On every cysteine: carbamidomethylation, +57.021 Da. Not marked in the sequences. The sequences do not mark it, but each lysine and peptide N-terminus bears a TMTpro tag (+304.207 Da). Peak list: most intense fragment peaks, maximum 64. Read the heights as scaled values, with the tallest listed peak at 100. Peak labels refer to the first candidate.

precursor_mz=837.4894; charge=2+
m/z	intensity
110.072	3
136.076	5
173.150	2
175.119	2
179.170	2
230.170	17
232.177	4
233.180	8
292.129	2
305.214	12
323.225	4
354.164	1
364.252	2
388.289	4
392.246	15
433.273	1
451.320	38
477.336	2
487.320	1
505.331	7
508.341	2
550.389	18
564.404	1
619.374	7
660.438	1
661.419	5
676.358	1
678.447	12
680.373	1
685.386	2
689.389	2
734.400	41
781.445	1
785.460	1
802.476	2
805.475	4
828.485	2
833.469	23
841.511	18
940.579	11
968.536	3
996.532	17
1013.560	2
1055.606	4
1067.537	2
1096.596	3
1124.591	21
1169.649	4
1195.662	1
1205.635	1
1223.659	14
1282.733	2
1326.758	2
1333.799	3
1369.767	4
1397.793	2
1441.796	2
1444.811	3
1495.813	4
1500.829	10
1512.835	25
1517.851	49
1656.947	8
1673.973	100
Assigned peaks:
- 451.320: y1 +K
- 550.389: y2 +V
- 678.447: y3 +Q
- 841.511: y4 +Y
- 940.579: y5 +V
- 1055.606: y6 +D
- 1169.649: y7 +N
- 1282.733: y8 +L
- 392.246: b1 +S
- 505.331: b2 +L
- 619.374: b3 +N
- 734.400: b4 +D
- 833.469: b5 +V
- 996.532: b6 +Y
- 1124.591: b7 +Q
- 1223.659: b8 +V
- 660.438: y3-18
- 661.419: y3-17
- 487.320: b2-18
- 364.252: a1
- 477.336: a2
- 805.475: a5
- 968.536: a6
- 1096.596: a7
- 1195.662: a8
- 828.485: p-18(2+)
- 1673.973: p
- 292.129: internal YQ
- 136.076: Y immonium
- 305.214: cleaved tag
Sequences that fit:
1) SLNDVYQVK | 0.99
Calculated mass: 1672.9645 Da
Mass error: -0.2 ppm
Matched intensity: 69%
Backbone bonds with an ion: 8 of 8
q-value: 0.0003
Source protein: Biliverdin reductase A (BLVRA, A0A9F2QW35)
Residues: 42-50

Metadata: The biological material was derived from Python bivittatus. Conditions of this sample: material: heart ventricle tissue; mixed: pooled feeding timepoints (TMT multiplex). Cleavage enzyme: trypsin. Acquisition instrument: Q Exactive HF-X. Charge deconvolution was applied to those fragments whose charge was readable.